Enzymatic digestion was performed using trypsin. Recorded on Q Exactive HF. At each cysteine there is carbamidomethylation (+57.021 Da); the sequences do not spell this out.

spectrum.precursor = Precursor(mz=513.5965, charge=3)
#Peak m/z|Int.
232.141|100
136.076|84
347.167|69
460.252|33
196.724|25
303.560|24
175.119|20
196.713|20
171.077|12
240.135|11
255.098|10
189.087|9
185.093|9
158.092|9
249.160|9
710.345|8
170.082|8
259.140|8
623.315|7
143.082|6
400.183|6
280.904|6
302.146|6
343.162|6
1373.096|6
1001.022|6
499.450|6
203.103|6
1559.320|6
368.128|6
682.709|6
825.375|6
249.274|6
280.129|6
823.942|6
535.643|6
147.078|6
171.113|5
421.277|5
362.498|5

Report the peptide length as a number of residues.
13 residues long.

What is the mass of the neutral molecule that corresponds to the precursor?
1537.768 Da, which is the difference m/z − 1.00728 multiplied by 3.

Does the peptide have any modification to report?
No, none.

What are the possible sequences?
TEKELLDSYIDGR
ID confidence: secure, 99%
Runners-up: none in contention

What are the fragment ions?
y1 +R 175.12, y2 +G 232.14, y3 +D 347.17, y4 +I 460.25, y5 +Y 623.32, y6 +S 710.35, y7 +D 825.38, y1-NH3 158.09, a2 203.10, Imm-Y 136.08

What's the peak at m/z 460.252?
Peak m/z 460.252 -> y4: the last 4 residues (IDGR), charge 1+.

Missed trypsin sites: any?
The chain stayed uncut after K3, which makes 1.